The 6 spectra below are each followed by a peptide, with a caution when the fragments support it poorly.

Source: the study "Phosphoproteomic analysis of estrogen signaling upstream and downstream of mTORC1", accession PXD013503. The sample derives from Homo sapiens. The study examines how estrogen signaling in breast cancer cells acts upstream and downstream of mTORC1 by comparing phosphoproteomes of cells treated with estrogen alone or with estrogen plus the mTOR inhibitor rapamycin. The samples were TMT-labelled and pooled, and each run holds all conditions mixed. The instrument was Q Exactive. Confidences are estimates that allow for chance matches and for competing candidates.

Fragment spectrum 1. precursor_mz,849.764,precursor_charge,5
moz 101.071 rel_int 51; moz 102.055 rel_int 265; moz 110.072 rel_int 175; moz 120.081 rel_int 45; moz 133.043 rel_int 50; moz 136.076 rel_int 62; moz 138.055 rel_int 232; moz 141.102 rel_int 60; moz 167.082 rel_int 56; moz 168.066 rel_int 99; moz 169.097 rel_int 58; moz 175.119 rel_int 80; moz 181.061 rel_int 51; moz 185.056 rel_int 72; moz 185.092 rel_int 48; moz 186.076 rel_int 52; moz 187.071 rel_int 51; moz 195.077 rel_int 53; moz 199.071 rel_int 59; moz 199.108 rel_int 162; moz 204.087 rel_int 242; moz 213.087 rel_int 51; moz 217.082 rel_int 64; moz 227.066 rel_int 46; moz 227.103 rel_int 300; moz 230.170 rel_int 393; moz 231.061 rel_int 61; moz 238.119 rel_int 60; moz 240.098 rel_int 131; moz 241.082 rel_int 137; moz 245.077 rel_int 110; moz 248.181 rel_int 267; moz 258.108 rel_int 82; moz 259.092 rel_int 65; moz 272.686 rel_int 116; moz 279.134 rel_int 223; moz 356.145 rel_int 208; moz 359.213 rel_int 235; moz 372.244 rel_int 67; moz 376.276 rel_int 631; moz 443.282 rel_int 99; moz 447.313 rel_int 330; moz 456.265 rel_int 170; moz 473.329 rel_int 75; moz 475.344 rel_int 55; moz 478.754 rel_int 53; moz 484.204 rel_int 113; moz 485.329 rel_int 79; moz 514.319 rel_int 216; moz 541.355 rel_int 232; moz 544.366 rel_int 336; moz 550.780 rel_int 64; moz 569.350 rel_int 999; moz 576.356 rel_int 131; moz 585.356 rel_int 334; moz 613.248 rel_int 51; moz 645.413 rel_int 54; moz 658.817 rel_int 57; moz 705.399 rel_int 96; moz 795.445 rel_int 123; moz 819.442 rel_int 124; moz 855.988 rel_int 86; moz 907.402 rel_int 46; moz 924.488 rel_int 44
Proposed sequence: unidentified

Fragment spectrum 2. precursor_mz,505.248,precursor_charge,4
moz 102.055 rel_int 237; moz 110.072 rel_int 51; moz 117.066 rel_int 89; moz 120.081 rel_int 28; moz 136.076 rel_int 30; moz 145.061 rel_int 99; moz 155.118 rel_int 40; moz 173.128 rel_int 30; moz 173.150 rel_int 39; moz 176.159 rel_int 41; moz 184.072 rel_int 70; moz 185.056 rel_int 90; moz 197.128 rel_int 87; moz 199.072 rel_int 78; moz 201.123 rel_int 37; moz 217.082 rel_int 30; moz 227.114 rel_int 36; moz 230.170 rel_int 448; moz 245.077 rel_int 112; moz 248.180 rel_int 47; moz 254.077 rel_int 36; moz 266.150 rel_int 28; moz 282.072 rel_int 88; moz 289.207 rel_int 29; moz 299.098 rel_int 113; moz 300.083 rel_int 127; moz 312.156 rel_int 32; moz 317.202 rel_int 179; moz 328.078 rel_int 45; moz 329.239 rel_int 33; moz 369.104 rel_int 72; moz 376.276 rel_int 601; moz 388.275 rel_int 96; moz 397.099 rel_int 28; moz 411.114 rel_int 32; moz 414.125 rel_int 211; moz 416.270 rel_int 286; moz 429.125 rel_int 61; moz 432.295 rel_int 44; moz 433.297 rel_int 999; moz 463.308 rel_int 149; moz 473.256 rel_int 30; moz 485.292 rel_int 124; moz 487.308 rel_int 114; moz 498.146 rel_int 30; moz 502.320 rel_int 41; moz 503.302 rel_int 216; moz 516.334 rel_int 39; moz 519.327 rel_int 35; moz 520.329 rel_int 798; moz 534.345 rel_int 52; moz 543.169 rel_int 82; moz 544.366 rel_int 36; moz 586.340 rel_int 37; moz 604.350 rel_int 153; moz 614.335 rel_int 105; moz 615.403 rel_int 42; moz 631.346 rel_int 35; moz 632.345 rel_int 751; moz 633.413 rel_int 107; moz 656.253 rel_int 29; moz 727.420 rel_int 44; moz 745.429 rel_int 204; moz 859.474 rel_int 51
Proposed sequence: (tmt)-SVSEINS(ph)DDELSGK(tmt) (98%)
Marked peaks: E immonium at 102.055, SG-CO internal at 117.066, SG internal at 145.061, LS-CO internal at 173.128, SE-H2O internal at 199.072, LS internal at 201.123, SE internal at 217.082, whole tag at 230.170, DE internal at 245.077, a1 at 289.207, b1 at 317.202, y1 at 376.276, a2 at 388.275, b2 at 416.270, y2 at 433.297, b3-H2O at 485.292, y3-H2O at 502.320, b3 at 503.302, y3 at 520.329, a4 at 604.350, b4-H2O at 614.335, y4-H2O at 615.403, b4 at 632.345, y4 at 633.413, b5-H2O at 727.420, b5 at 745.429, b6 at 859.474

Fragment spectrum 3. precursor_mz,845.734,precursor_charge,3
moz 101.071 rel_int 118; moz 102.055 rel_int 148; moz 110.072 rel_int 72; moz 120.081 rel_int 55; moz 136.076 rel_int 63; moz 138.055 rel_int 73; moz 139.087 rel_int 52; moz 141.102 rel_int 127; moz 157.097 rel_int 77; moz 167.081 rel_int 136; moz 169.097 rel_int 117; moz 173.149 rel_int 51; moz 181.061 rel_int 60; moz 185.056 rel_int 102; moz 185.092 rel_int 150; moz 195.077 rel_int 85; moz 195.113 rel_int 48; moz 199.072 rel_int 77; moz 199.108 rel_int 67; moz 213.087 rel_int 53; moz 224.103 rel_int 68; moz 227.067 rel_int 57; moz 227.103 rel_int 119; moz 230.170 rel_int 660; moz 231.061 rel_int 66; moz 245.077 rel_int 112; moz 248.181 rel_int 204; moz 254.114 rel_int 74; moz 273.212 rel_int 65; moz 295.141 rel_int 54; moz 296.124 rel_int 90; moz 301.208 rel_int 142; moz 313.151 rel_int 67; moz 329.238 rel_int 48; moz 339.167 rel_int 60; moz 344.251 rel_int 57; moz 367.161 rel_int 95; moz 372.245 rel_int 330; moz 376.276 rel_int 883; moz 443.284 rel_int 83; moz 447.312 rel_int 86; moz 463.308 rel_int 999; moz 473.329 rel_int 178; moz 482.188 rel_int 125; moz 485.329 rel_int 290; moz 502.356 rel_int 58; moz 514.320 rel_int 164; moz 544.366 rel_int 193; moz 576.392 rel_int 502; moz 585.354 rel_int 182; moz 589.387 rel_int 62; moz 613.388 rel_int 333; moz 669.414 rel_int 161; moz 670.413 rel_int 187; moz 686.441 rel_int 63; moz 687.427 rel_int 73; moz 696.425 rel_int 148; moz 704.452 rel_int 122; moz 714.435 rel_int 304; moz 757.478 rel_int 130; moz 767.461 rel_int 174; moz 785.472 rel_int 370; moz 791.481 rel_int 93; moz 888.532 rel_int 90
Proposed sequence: not identified

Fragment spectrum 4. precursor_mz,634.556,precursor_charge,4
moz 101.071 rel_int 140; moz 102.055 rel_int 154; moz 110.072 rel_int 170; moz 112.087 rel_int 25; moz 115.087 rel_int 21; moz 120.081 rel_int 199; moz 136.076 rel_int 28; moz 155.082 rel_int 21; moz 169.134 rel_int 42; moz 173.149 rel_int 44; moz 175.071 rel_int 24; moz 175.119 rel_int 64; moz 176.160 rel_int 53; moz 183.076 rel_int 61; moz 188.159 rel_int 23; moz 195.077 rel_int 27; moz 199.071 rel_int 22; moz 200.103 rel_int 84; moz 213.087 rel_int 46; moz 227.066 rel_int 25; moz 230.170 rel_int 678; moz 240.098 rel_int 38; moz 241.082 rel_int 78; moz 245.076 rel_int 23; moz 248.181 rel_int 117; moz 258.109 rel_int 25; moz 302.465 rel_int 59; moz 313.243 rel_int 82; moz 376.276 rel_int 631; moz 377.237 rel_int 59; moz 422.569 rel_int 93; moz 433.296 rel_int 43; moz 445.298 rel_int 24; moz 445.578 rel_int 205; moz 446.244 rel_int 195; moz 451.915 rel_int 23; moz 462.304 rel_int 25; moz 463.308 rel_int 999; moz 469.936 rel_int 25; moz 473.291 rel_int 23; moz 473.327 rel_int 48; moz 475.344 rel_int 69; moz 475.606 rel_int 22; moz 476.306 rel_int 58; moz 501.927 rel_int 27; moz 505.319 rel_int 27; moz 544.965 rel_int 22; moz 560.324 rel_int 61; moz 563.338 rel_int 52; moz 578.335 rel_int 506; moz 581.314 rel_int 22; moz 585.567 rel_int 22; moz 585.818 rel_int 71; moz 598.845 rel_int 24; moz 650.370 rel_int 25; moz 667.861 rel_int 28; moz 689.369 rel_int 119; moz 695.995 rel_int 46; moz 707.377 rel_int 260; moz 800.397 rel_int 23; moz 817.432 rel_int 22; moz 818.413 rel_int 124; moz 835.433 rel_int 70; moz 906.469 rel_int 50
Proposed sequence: (tmt)-FVSSFSRRS(ph)S(ph)VAQEDSK(tmt) (60%); else (tmt)-FVSSFS(ph)RRSS(ph)VAQEDSK(tmt) (15%); else (tmt)-FVSSFS(ph)RRS(ph)SVAQEDSK(tmt) (15%)
Too few site-determining ions to place the modification firmly.
Marked peaks for the leading candidate: Q immonium at 101.071, E immonium at 102.055, R-NH3 immonium at 112.087, F immonium at 120.081, SS internal at 175.071, AQ internal at 200.103, ED-H2O internal at 227.066, whole tag at 230.170, QE-H2O internal at 240.098, ED internal at 245.076, QE internal at 258.109, y1 at 376.276, b1 at 377.237, y2-H2O at 445.298, y2 at 463.308, b2 at 476.306, y3-H2O at 560.324, b3 at 563.338, y3 at 578.335, b8++ at 598.845, b4 at 650.370, y4-H2O at 689.369, y4 at 707.377, y5-H2O at 817.432, y5-NH3 at 818.413, y5 at 835.433, y6 at 906.469

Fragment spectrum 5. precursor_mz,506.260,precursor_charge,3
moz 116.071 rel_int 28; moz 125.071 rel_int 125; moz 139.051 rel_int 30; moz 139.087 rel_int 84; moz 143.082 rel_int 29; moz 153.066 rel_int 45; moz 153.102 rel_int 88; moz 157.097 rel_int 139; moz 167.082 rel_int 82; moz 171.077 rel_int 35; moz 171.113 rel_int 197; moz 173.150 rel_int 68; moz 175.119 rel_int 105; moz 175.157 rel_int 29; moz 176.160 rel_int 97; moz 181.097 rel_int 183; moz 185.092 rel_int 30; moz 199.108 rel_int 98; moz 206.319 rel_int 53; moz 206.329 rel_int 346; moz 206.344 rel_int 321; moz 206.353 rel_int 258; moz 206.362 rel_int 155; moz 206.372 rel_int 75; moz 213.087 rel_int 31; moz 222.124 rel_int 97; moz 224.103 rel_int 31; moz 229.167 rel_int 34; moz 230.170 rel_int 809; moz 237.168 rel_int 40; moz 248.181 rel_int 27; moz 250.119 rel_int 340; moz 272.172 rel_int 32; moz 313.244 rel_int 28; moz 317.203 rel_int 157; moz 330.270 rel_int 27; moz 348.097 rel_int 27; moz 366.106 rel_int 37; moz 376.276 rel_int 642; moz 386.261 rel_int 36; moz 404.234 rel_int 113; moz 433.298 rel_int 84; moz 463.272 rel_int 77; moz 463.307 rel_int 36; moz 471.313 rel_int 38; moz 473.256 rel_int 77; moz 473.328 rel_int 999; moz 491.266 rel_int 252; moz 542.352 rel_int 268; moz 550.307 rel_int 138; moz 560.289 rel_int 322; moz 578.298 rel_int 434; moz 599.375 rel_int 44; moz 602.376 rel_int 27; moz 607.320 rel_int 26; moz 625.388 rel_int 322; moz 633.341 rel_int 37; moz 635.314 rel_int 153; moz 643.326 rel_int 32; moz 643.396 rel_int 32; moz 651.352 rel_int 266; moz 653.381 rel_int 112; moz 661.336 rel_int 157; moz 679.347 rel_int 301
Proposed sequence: (tmt)-SSSSTPTS(ph)PK(tmt) (95%)
Marked peaks: TP-CO internal at 171.113, TP-H2O internal at 181.097, TP internal at 199.108, whole tag at 230.170, y2++ at 237.168, b1 at 317.203, PTS(ph)-H2O internal at 348.097, PTS(ph) internal at 366.106, y1 at 376.276, b2 at 404.234, a3 at 463.272, b3-H2O at 473.256, y2 at 473.328, b3 at 491.266, y3-H3PO4 at 542.352, a4 at 550.307, b4-H2O at 560.289, b4 at 578.298, y4-H3PO4 at 643.396, a5 at 651.352, b5-H2O at 661.336, b5 at 679.347

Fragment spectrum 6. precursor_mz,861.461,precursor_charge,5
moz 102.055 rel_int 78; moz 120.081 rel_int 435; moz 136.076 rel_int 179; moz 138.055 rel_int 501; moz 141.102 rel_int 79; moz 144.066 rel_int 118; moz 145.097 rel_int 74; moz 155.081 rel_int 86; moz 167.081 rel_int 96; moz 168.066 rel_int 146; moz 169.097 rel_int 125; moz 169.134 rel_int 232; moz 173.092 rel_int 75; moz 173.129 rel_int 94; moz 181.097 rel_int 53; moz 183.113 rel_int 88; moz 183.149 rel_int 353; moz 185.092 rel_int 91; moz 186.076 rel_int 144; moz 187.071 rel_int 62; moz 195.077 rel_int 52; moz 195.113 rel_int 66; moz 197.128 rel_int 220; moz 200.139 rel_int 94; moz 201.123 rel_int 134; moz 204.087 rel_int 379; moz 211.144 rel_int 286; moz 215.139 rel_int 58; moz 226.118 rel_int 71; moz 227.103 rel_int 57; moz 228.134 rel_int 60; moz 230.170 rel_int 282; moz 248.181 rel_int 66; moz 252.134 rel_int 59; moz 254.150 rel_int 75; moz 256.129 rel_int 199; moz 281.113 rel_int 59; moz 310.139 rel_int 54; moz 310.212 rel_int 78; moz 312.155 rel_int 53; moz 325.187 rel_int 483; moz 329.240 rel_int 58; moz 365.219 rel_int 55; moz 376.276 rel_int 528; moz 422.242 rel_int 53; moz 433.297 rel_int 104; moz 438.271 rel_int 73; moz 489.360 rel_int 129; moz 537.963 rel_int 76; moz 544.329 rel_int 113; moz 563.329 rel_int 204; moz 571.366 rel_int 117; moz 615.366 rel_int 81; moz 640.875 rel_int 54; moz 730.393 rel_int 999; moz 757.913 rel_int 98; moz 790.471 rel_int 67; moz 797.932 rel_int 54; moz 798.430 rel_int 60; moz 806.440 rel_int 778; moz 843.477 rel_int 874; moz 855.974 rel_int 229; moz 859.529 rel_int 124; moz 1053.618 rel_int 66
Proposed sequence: none found